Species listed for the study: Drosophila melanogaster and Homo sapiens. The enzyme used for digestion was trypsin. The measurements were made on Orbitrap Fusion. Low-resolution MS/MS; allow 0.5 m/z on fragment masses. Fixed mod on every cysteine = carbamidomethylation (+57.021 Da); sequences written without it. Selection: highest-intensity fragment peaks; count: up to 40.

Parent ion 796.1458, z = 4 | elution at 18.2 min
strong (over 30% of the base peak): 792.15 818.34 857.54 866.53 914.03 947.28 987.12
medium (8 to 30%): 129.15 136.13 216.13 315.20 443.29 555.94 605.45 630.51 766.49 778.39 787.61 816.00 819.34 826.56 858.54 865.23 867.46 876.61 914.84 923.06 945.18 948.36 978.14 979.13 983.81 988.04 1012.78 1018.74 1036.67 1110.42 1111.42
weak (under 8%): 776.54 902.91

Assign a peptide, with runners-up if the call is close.
1. KSQVFSTASDNQHTVTIQVYEGERPMTK, 0.99

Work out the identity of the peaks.
* 914.03 = y24³⁺ or b17-H2O²⁺
* 987.12 = b18²⁺
* 947.28 = y8
* 866.53 = b16²⁺
* 857.54 = b16-H2O²⁺
* 818.34 = y7
* 129.15 = y1-H2O
* 1110.42 = y9
* 136.13 = immonium Y
* 876.61 = y15²⁺
* 923.06 = b17²⁺
* 1036.67 = b19²⁺
* 555.94 = y9²⁺
* 945.18 = y16²⁺
* 216.13 = b2
* 948.36 = y8+i
* 1111.42 = y9+i
* 1018.74 = y27³⁺
* 819.34 = y7+i
* 978.14 = b18-H2O²⁺
* 816.00 = b15²⁺
* 605.45 = y10²⁺
* 766.49 = b14²⁺
* 630.51 = y16³⁺
* 443.29 = b4
* 778.39 = b7
* 776.54 = y13²⁺
* 902.91 = b24³⁺

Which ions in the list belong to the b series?
b2, b4, b7, b14, b15, b16, b17, b18, b19 and b24.

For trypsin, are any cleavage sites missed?
1, located after K1.

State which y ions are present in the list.
y7, y8, y9, y10, y13, y15, y16 and y27.

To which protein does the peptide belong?
Endoplasmic reticulum chaperone BiP (Hsc70-3, P29844, Drosophila melanogaster), residues 447 to 474 (not unique: other genes encoding it, 1).